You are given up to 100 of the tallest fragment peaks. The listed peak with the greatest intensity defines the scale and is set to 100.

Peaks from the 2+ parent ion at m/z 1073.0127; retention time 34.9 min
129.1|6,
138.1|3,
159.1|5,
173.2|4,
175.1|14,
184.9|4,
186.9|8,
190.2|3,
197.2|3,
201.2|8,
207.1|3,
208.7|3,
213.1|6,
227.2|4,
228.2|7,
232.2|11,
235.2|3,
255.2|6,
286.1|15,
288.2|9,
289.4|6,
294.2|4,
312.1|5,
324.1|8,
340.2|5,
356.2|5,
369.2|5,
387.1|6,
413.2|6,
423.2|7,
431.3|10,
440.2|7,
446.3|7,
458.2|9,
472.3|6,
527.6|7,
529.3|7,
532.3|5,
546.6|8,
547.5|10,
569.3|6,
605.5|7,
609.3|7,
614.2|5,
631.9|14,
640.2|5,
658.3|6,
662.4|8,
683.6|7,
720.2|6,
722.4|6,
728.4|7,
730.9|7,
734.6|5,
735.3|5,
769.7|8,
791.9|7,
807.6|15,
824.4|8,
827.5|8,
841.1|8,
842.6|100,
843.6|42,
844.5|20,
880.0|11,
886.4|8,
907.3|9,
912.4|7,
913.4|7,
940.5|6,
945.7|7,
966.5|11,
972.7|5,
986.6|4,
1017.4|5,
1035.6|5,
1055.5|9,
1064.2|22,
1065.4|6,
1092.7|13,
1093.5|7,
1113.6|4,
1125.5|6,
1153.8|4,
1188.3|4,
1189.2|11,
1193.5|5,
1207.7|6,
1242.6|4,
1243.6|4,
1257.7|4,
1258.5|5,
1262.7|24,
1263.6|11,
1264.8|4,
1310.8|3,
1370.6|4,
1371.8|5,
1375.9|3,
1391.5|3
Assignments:
294.2  y2 +FK
431.3  y3 +H
1092.7  y9
1207.7  y10 +D
1370.6  y11 +Y
880.0  y15^2
186.9  b2 +GE
286.1  b3 +V
458.2  b5 +TA
129.1  y1-18
413.2  y3-18
529.3  y4-17
369.2  b4-18
440.2  b5-18
658.3  b7-18
159.1  a2
546.6  y4 or y9^2
1064.2  p-18^2
1093.5  y9 M+1
Top candidate: GEVTASMVYDGRPVHDHFK
Posterior probability: 0.98
Modified residues: none
Matched intensity: 19%
Cleavages seen: 9 of 18
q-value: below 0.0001
Measured neutral mass: 2144.011 Da

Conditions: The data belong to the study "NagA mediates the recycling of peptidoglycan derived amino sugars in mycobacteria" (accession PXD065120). The sample material stems from Mycolicibacterium smegmatis. Cleavage enzyme: trypsin. Instrument: Orbitrap Fusion. Low-resolution MS/MS; allow 0.5 m/z on fragment masses.